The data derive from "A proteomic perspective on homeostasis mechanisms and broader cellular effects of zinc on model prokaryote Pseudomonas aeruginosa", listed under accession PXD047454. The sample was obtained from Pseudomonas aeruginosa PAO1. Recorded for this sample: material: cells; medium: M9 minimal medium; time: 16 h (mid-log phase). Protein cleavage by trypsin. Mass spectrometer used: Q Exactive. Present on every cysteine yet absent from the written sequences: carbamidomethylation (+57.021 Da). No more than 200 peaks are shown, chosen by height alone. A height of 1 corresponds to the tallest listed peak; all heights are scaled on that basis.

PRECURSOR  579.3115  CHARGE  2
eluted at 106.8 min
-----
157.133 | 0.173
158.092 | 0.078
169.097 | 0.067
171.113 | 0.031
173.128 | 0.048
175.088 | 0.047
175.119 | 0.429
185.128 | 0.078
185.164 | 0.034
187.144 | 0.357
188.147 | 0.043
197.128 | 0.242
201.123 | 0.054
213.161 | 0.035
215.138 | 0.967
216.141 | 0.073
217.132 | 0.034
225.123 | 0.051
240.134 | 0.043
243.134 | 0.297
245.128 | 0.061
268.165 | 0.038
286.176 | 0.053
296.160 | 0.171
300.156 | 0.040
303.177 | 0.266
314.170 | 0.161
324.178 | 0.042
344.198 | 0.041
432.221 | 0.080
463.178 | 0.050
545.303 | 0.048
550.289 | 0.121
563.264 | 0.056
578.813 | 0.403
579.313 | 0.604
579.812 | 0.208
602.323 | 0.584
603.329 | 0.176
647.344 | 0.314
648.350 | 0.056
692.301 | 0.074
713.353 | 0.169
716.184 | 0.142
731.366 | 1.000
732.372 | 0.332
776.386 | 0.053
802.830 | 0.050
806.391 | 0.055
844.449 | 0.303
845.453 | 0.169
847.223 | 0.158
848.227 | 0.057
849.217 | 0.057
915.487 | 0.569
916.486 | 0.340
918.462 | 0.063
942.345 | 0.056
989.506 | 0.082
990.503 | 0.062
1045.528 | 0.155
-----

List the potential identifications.
EIAIEGLEGAR 0.99

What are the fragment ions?
731.37 y7, 215.14 a2, 579.31 precursor++, 602.32 y6, 915.49 y9, 175.12 y1, 916.49 y9 13C, 732.37 y7 13C, 844.45 y8, 243.13 b2, 303.18 y3, 579.81 precursor++ 13C, 603.33 y6 13C, 157.13 int. IA-CO, 296.16 b3-H2O, 713.35 y7-H2O, 845.45 y8 13C, 314.17 b3, 432.22 y4, 185.13 int. IA, 158.09 y1-NH3, 216.14 a2 13C, 286.18 a3, 225.12 b2-H2O, 545.30 y5, 300.16 int. IEG, 171.11 int. GL